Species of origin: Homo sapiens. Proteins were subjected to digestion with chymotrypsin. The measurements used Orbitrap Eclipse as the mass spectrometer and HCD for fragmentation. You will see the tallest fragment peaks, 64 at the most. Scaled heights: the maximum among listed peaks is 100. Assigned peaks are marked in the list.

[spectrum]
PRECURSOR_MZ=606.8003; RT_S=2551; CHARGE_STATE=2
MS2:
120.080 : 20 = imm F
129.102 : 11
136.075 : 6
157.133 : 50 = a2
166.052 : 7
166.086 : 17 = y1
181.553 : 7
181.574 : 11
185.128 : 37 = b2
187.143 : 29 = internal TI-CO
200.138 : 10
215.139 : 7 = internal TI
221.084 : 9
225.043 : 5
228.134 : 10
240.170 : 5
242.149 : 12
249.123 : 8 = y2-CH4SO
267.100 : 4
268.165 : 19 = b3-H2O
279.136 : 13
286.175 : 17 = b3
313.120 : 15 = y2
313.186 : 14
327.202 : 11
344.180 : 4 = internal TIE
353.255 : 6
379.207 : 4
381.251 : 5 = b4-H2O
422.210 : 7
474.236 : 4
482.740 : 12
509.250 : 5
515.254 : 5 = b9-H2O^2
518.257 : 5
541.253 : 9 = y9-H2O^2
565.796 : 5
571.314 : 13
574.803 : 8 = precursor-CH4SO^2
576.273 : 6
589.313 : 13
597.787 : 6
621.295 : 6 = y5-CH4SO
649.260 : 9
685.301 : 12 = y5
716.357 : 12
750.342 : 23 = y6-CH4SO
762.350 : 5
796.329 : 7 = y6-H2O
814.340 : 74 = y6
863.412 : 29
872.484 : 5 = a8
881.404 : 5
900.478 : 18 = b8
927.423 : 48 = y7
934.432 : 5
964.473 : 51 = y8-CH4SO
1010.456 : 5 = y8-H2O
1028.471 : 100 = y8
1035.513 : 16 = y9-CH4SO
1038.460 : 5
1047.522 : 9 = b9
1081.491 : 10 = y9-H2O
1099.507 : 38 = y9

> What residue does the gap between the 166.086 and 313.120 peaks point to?
The residue matching the gap of 147.034 is methionine (M) with oxidation, residue mass 147.035.

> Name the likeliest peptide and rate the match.
1. LATIERSEM[Oxidation]F (prob. 0.99)